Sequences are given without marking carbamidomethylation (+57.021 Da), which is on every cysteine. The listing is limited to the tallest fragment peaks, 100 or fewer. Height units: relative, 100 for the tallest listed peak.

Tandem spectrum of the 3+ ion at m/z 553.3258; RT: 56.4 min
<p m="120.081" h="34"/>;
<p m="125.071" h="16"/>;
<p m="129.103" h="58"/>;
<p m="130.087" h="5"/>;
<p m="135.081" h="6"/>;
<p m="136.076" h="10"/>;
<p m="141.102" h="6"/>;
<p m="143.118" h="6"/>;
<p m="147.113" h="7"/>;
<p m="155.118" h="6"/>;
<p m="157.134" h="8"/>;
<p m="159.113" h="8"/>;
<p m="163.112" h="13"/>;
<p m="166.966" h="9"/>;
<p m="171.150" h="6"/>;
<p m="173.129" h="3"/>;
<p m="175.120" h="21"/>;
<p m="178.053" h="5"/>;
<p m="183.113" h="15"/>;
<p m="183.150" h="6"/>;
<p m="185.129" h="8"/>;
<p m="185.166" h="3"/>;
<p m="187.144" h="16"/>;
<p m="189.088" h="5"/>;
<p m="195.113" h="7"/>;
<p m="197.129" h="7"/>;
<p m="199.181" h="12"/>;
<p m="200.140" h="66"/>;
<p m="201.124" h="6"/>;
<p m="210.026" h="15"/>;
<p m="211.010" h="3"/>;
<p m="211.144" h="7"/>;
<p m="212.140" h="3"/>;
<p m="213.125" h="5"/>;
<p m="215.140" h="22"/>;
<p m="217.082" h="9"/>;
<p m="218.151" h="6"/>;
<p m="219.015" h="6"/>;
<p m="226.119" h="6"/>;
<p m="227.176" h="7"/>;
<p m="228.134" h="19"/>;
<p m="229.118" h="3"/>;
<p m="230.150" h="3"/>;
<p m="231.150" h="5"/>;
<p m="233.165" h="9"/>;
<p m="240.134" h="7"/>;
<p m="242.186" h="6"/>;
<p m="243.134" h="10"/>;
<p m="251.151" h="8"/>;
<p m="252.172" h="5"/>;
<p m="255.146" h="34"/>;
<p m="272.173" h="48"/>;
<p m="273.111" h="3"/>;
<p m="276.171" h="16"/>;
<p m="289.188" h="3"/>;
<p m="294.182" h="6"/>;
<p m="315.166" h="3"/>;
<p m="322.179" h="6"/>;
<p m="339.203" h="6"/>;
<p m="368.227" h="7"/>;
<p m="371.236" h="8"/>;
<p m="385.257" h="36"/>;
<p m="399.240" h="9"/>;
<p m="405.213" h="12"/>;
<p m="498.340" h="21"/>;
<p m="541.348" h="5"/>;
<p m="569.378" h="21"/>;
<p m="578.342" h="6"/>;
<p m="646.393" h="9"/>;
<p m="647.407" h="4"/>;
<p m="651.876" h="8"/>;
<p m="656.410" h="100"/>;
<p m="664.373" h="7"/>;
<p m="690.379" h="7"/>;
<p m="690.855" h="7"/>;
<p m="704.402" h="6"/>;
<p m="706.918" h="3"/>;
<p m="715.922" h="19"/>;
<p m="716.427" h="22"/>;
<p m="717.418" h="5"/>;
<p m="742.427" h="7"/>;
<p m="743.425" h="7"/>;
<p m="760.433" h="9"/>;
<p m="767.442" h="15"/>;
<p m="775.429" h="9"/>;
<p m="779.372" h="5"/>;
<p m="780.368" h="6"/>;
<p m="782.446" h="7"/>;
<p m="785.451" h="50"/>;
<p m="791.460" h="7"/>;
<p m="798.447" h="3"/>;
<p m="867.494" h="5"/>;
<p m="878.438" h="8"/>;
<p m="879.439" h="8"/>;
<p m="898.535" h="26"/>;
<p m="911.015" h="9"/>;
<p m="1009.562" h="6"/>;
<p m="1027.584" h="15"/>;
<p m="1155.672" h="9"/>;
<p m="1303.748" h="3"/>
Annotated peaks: y1 +R (175.12) | y2 +P (272.17) | y3 +L (385.26) | y4 +L (498.34) | y5 +A (569.38) | y6 +S (656.41) | y7 +E (785.45) | y8 +L (898.54) | y9 +E (1027.58) | y10 +K (1155.67) | y10++ (578.34) | y11++ +F (651.88) | y12++ +K (715.92) | b2 +NL (228.13) | b6 (760.43) | b13++ (742.43) | y2-NH3 (255.15) | y3-NH3 (368.23) | y7-H2O (767.44) | y9-H2O (1009.56) | y12-H2O++ (706.92) | b3-NH3 (339.20) | a2 (200.14) | internal-AL-CO (157.13) | internal-LP-CO (183.15) | internal-AL (185.13) | internal-ES-CO (189.09) | internal-LL-CO (199.18) | internal-LP (211.14) | internal-EL-CO (215.14) | internal-ES (217.08) | internal-LL (227.18) | internal-LK (242.19) | internal-EL (243.13) | internal-KF (276.17) | internal-FKE (405.21) | F immonium (120.08) | y12++ 13C (716.43)
Proposed sequence: NLKFKELESALLPR [very strong, 99%]
Modifications: none
Formula: C76H128N20O21
Calculated monoisotopic mass: 1656.9563 Da
Error: -0.4 ppm
Matched intensity: 61%

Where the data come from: Protease for the digest: trypsin. The instrument in this experiment was Q Exactive HF; ions were fragmented by HCD.